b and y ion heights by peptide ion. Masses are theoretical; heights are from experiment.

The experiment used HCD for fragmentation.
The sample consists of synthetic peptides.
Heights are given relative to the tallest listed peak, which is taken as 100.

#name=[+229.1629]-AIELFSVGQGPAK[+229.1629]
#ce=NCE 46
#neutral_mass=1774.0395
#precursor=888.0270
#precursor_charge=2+
m/z (Th) | Relative | Ion
:-: | :-: | :-:
301.207 | 100 | b_1
543.334 | 87 | b_3
414.291 | 45 | b_2
376.276 | 30 | y_1
656.418 | 29 | b_4
544.366 | 18 | y_3
601.387 | 18 | y_4
803.486 | 12 | b_5
890.518 | 7 | b_6
786.467 | 6 | y_6
447.313 | 4 | y_2
972.568 | 2 | y_8
443.271 | 1 | y_7++
729.446 | 1 | y_5
885.536 | 1 | y_7
1046.608 | 1 | b_8

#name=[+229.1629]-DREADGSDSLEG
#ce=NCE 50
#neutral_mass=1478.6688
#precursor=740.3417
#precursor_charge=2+
m/z (Th) | Relative | Ion
:-: | :-: | :-:
538.246 | 100 | b_8++
816.405 | 51 | b_5
345.197 | 48 | b_1
1075.485 | 26 | b_8
480.733 | 17 | b_7++
501.298 | 16 | b_2
437.217 | 11 | b_6++
701.378 | 9 | b_4
630.341 | 7 | b_3
960.458 | 5 | b_7
873.426 | 4 | b_6
979.385 | 4 | y_10
205.082 | 2 | y_2

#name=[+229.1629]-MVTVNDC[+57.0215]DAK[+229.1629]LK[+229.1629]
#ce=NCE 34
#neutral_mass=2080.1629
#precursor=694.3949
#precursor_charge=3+
m/z (Th) | Relative | Ion
:-: | :-: | :-:
361.211 | 100 | b_1
459.331 | 90 | y_4++
561.327 | 64 | b_3
460.279 | 62 | b_2
376.276 | 56 | y_1
489.360 | 41 | y_2
596.860 | 41 | y_6++
889.465 | 37 | b_6
1164.523 | 35 | b_8
660.395 | 26 | b_4
811.453 | 19 | y_10++
711.395 | 16 | y_8++
917.655 | 16 | y_4
774.438 | 14 | b_5
860.987 | 14 | y_11++
796.912 | 13 | b_10++
1421.782 | 11 | y_8
760.929 | 10 | y_9++
1235.560 | 9 | b_9
846.618 | 8 | y_3
1192.712 | 8 | y_6
423.812 | 7 | y_3++
516.845 | 6 | y_5++
654.373 | 6 | y_7++
853.455 | 6 | b_11++
1032.682 | 6 | y_5
1307.739 | 6 | y_7
1049.496 | 4 | b_7
1520.851 | 4 | y_9
1621.898 | 2 | y_10

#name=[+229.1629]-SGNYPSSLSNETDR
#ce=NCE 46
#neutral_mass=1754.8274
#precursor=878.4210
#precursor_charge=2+
m/z (Th) | Relative | Ion
:-: | :-: | :-:
175.119 | 100 | y_1
488.267 | 92 | b_3
651.330 | 49 | b_4
374.224 | 29 | b_2
317.202 | 27 | b_1
391.194 | 19 | y_3
835.415 | 10 | b_6
290.146 | 9 | y_2
922.447 | 9 | b_7
1105.512 | 9 | y_10
721.311 | 7 | y_6
520.236 | 6 | y_4
634.279 | 6 | y_5
834.395 | 4 | y_7
921.427 | 4 | y_8
1008.459 | 4 | y_9
748.383 | 2 | b_5
1035.531 | 2 | b_8
1268.575 | 1 | y_11

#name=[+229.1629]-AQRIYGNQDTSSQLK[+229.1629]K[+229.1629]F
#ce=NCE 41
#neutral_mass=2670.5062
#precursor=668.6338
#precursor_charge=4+
m/z (Th) | Relative | Ion
:-: | :-: | :-:
638.336 | 100 | b_9++
523.344 | 60 | y_2
293.187 | 51 | b_3++
301.207 | 43 | b_1
429.266 | 28 | b_2
698.932 | 28 | y_8++
648.408 | 20 | y_7++
516.793 | 19 | b_7++
756.445 | 18 | y_9++
604.892 | 17 | y_6++
1275.664 | 16 | b_9
497.347 | 15 | y_4++
440.805 | 14 | y_3++
688.860 | 14 | b_10++
580.822 | 13 | b_8++
732.376 | 12 | b_11++
431.261 | 11 | b_5++
561.376 | 11 | y_5++
775.892 | 10 | b_12++
459.772 | 9 | b_6++
585.367 | 8 | b_3
880.602 | 8 | y_3
987.538 | 7 | y_13++
1032.579 | 7 | b_7
349.729 | 6 | b_4++
698.451 | 5 | b_4
717.064 | 5 | b_15+++
791.109 | 5 | y_16+++
820.475 | 5 | y_10++
861.514 | 5 | b_5
896.463 | 5 | b_14++
906.007 | 5 | y_12++
918.536 | 5 | b_6
993.686 | 5 | y_4
166.086 | 4 | y_1
877.496 | 3 | y_11++
1160.637 | 3 | b_8

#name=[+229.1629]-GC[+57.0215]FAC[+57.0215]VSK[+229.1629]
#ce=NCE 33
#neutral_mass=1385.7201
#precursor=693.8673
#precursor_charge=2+
m/z (Th) | Relative | Ion
:-: | :-: | :-:
463.308 | 100 | y_2
376.276 | 99 | y_1
722.407 | 87 | y_4
825.359 | 70 | b_5
924.427 | 57 | b_6
594.291 | 51 | b_3
793.444 | 50 | y_5
447.222 | 49 | b_2
562.376 | 46 | y_3
940.512 | 38 | y_6
287.192 | 25 | b_1
1011.459 | 25 | b_7
1100.543 | 19 | y_7

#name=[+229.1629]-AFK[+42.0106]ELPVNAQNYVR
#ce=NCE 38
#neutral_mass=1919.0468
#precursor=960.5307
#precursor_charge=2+
m/z (Th) | Relative | Ion
:-: | :-: | :-:
747.424 | 100 | b_4
301.207 | 87 | b_1
175.119 | 68 | y_1
860.508 | 56 | b_5
1060.553 | 51 | y_9
618.381 | 49 | b_3
448.276 | 44 | b_2
1173.637 | 17 | y_10
750.389 | 10 | y_6
1302.680 | 10 | y_11
551.294 | 9 | y_4
864.432 | 9 | y_7
437.251 | 8 | y_3
621.358 | 8 | b_9++
1056.629 | 7 | b_7
274.187 | 6 | y_2
679.352 | 5 | y_5
1170.672 | 5 | b_8
1472.786 | 5 | y_12
1619.854 | 5 | y_13
957.561 | 4 | b_6
963.501 | 4 | y_8
1241.709 | 2 | b_9
1369.768 | 2 | b_10
1745.942 | 2 | b_13
685.388 | 1 | b_10++